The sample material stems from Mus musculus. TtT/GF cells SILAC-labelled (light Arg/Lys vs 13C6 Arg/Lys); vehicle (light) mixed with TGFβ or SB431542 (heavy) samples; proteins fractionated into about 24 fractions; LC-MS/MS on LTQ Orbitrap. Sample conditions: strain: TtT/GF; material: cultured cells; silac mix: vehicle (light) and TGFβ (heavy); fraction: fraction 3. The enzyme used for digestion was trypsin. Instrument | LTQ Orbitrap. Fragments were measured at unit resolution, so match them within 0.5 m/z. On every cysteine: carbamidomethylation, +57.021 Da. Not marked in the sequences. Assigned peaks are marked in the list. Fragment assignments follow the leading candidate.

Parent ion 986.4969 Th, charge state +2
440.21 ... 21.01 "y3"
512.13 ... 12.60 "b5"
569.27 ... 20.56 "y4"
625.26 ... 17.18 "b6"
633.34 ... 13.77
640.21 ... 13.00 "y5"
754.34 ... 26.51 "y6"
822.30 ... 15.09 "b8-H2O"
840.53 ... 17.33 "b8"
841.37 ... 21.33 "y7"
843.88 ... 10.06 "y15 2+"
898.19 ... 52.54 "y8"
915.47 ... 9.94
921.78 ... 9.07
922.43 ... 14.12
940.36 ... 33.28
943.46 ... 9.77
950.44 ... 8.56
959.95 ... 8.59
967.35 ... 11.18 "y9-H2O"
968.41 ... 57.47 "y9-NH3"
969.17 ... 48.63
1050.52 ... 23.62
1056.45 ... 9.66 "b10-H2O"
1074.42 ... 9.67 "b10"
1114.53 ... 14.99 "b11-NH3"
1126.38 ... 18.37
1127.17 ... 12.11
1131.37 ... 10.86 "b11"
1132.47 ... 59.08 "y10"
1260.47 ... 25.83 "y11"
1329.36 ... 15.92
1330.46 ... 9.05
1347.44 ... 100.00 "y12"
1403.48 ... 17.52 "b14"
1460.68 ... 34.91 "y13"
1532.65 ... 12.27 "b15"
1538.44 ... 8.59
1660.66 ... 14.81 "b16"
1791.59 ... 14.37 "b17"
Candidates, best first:
* LGDLLISQFSGSNAEQMR[Label:13C(6)]	firm
Theoretical neutral mass: 1970.9827 Da; Precursor mass error: -1.8 ppm; Matched intensity: 72%; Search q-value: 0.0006; Protein's organism: Mus musculus